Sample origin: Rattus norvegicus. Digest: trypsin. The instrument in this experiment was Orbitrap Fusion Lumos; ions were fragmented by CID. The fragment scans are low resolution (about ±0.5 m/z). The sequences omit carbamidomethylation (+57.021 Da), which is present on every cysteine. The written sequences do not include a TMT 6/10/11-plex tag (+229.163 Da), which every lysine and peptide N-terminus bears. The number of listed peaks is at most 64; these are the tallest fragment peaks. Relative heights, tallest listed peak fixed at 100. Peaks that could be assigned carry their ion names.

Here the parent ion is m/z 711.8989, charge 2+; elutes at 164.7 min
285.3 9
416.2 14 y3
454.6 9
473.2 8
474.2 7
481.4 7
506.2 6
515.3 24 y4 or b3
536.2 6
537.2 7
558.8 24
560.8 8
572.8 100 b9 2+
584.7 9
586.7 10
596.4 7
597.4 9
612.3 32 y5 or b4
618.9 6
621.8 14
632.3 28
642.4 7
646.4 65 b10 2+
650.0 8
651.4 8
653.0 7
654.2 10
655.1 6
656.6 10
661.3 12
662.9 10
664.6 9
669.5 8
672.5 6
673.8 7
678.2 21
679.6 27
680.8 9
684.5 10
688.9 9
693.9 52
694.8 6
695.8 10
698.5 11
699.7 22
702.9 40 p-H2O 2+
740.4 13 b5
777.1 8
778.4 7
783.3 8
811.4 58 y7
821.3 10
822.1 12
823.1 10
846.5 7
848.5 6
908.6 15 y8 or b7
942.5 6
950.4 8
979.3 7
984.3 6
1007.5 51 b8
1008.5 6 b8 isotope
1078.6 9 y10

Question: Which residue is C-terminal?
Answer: Leucine or isoleucine (L/I).

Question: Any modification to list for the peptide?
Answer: No reportable modification.

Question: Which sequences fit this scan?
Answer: DVAPQAPVHFL [very strong, 99%]